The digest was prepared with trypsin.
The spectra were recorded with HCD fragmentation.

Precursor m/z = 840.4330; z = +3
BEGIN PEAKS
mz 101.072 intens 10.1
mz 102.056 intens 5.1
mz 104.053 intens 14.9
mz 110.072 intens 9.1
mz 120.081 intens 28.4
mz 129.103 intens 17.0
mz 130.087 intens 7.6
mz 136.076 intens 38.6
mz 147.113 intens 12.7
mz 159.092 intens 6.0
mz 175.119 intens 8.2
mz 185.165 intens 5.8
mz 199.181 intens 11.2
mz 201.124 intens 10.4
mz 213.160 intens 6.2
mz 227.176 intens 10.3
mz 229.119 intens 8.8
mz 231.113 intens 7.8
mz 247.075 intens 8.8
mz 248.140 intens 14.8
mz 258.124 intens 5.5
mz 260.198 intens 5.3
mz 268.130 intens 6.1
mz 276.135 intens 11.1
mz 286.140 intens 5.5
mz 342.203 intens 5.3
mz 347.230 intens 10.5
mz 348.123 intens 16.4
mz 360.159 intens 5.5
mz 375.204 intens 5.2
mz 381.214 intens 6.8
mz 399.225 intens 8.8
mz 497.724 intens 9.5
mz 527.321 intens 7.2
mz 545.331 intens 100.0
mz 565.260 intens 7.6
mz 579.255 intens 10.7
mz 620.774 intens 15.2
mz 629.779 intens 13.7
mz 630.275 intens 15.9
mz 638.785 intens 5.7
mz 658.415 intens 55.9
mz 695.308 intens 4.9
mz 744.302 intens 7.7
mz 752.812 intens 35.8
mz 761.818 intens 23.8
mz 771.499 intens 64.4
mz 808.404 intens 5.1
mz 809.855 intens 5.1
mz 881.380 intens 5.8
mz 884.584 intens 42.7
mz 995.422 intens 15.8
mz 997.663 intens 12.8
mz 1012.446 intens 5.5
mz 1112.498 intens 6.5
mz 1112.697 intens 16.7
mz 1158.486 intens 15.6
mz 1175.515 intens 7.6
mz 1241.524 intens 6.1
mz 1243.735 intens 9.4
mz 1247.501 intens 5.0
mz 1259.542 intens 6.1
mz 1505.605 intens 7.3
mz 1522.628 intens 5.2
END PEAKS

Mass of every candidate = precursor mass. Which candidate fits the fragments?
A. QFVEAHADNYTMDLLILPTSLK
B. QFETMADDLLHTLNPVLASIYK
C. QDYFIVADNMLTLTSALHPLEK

A, sequence QFVEAHADNYTMDLLILPTSLK. Per candidate, the matched b and y ions number 17 for A, 2 for B and 1 for C.

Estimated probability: 0.99
Assignments: a1 (101.072), imm. E (102.056), imm. M (104.053), imm. H (110.072), imm. F (120.081), y1-H2O (129.103), y1-NH3 (130.087), imm. Y (136.076), y1 (147.113), int(LL-CO) (199.181), int(SL) (201.124), int(LL) (227.176), int(VE) (229.119), int(MD) (247.075), a2 (248.140), b2-H2O (258.124), y2 (260.198), int(PTS-H2O) (268.130), b2 (276.135), int(PTS) (286.140), int(DLL) (342.203), y3 (347.230), int(TMD) (348.123), int(MDL) (360.159), b3 (375.204), int(LPTS) (399.225), b9-H2O++ (497.724), y5-H2O (527.321), y5 (545.331), b10-H2O++ (579.255), b11-H2O++ (629.779), b11-NH3++ (630.275), b11++ (638.785), y6 (658.415), b13-H2O++ (752.812), b13++ (761.818), y7 (771.499), b14-NH3++ (809.855), b8-NH3 (881.380), y8 (884.584), b9-NH3 (995.422), y9 (997.663), b9 (1012.446), y10 (1112.697), b10-NH3 (1158.486), b10 (1175.515), y11 (1243.735), b11-NH3 (1259.542), b13-NH3 (1505.605), b13 (1522.628)